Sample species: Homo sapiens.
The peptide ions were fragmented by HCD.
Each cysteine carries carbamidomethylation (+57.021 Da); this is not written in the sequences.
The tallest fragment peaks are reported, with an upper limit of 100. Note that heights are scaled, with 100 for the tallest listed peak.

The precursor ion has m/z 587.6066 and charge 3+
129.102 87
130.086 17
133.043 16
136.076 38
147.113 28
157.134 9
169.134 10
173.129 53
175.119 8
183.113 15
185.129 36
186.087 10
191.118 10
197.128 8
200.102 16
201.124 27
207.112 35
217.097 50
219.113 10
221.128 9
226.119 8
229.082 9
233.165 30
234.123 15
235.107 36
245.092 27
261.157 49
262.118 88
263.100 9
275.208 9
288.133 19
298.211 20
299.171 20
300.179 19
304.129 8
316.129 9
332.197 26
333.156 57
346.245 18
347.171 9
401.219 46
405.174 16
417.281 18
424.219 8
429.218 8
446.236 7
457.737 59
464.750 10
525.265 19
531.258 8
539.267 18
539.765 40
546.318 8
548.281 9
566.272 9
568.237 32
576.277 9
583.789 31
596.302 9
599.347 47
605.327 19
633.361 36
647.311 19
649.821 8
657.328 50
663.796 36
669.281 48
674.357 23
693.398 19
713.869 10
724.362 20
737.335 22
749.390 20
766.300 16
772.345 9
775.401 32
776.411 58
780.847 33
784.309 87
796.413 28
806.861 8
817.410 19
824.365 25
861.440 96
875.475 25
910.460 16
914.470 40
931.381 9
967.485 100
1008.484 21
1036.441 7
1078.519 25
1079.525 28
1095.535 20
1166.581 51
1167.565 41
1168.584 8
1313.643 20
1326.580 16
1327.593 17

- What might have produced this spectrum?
  - LSSFCSAFHQATYNK: 99%

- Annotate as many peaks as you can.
  129.102 y1-H2O | 130.086 y1-NH3 | 133.043 imm(C(cam)) | 136.076 imm(Y) | 147.113 y1 | 173.129 a2 | 183.113 b2-H2O | 201.124 b2 | 261.157 y2 | 424.219 y3 | 525.265 y4 | 531.258 y9-H2O^2 | 583.789 y10^2 | 596.302 y5 | 663.796 y11^2 | 724.362 y6 | 737.335 y12^2 | 772.345 y13-NH3^2 | 780.847 y13^2 | 824.365 y14^2 | 1008.484 y8 | 1079.525 y9 | 1326.580 y11 | 1327.593 y11 M+1

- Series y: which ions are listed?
  y1, y2, y3, y4, y5, y6, y8, y9, y10, y11, y12, y13 and y14.

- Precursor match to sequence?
  Referenced to the computed m/z of 587.6069, the error is -0.5 ppm.

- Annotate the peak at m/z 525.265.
  You are looking at y4 at m/z 525.265, which corresponds to the last 4 residues (TYNK), charge 1+.